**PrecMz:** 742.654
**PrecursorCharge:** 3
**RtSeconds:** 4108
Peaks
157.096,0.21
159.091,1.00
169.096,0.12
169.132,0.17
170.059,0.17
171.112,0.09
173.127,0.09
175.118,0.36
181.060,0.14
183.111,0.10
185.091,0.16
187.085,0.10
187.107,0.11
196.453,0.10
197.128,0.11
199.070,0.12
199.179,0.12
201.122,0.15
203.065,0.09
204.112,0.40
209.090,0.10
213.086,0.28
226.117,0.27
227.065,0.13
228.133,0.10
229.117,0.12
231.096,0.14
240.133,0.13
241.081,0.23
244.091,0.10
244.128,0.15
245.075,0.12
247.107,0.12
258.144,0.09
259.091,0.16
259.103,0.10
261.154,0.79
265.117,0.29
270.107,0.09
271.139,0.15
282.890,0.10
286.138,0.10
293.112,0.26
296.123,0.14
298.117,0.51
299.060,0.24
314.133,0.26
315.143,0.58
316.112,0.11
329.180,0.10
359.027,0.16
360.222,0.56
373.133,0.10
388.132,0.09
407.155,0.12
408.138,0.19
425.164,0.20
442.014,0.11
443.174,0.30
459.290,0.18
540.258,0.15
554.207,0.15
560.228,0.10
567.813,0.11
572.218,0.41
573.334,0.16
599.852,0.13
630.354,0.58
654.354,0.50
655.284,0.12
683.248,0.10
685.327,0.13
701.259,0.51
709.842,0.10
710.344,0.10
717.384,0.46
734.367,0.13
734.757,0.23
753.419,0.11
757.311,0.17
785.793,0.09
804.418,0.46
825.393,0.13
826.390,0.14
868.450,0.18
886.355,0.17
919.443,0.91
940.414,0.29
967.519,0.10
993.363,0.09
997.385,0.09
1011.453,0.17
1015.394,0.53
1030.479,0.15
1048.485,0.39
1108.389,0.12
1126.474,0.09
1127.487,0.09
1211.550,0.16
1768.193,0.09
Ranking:
1. WQPDTEEEYEDSSGNVVNK, probability 99%
Mods: none
Elemental formula: C94H136N24O39
Matched intensity: 49%
Cleavages seen: 13 of 18
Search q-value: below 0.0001
Protein: Splicing factor 3a, subunit 3 (SF3A3, A0A671W3R5)
Position in protein: 471-489
Organism: Sparus aurata
Observed mass: 2224.940 Da
Order not shown by the fragments: W1-Q2, P3-E6, N18-K19
Annotated peaks:
159.091	imm. W
244.128	y2-NH3
259.103	internal SGN
261.154	y2
271.139	internal GNV
296.123	internal PDT-H2O
298.117	b2-NH3
314.133	internal PDT
315.143	b2
360.222	y3
388.132	internal EEE
408.138	internal YED
443.174	internal PDTE
459.290	y4
572.218	internal PDTEE
573.334	y5
630.354	y6
701.259	internal PDTEEE
717.384	y7
757.311	b6
804.418	y8
886.355	b7
919.443	y9
997.385	b8-H2O
1015.394	b8
1030.479	y10-H2O
1048.485	y10
1211.550	y11

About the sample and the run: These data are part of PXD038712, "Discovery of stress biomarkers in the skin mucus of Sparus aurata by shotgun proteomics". The specimen is from Sparus aurata. Sample details: material: skin mucus; treatment: hypoxia. Protease used: trypsin. For these measurements the instrument was Q Exactive.